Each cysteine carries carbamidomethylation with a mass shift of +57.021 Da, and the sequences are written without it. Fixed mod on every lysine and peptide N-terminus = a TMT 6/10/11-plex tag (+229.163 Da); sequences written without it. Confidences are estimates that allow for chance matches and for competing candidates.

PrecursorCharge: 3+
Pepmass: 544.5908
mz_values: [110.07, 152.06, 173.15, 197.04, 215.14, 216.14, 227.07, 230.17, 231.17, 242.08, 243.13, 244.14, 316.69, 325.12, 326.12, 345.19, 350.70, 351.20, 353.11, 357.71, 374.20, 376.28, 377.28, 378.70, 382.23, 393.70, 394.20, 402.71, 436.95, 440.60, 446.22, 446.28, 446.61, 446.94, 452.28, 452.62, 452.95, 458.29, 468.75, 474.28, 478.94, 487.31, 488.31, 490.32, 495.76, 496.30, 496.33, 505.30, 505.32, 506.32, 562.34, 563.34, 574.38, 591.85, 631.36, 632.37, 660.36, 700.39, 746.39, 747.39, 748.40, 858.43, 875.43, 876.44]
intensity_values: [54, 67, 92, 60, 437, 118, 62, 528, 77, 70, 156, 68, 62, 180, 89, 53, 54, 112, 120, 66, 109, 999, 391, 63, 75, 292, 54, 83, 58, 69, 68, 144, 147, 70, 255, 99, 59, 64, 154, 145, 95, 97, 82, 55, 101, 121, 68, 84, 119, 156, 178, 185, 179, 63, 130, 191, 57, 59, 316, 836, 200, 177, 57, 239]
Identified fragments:
* 376.28 = y1 +K
* 487.31 = b2 +QE
* 574.38 = b3 +S
* 631.36 = b4 +G
* 746.39 = b5 +D
* 875.43 = b6 +E
* 452.28 = y6-H3PO4++
Interpretation: QESGDEET[Phospho]AK
Assignment confidence: high
PTMs: phosphorylation on T8
Precursor mass error: +0.8 ppm
Matched intensity: 21%
Precursor neutral mass: 1630.751 Da

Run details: Organism of origin: Mus musculus. The sample: strain: C57BL/6J; material: pancreatic islets. MS2 resolution: low (0.5 m/z tolerance).